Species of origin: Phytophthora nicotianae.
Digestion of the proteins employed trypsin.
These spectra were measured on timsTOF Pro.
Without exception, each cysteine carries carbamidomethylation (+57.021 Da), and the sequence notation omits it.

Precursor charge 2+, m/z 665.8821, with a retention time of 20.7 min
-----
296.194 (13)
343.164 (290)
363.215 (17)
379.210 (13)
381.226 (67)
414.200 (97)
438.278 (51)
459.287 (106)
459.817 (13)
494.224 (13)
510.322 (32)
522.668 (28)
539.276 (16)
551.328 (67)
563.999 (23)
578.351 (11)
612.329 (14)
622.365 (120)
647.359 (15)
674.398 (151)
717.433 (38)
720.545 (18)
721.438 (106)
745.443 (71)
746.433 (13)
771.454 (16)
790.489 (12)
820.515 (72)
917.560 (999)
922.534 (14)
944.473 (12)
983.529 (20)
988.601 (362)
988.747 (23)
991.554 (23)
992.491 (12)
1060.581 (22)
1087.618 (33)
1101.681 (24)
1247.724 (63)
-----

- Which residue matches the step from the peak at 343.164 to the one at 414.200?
  The separation is 71.036, consistent with alanine (A) at residue mass 71.037.

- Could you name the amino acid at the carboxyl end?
  K = lysine.

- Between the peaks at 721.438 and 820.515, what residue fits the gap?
  The difference is 99.077, which corresponds to valine (V), residue mass 99.068.

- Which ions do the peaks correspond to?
  381.226 → y3
551.328 → y5
622.365 → y6
721.438 → y7
820.515 → y8
917.560 → y9
459.287 → y9++
988.601 → y10
1101.681 → y11
343.164 → b3
414.200 → b4
363.215 → y3-H2O
494.224 → b5-NH3
379.210 → internal AAVH

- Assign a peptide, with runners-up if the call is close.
  1) NDLAPVVAAVHPK, probability 99%

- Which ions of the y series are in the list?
  y3, y5, y6, y7, y8, y9, y10 and y11.

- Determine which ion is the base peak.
  m/z 917.560: y9, the last 9 residues (PVVAAVHPK), charge 1+.

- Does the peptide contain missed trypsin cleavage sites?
  No site was missed.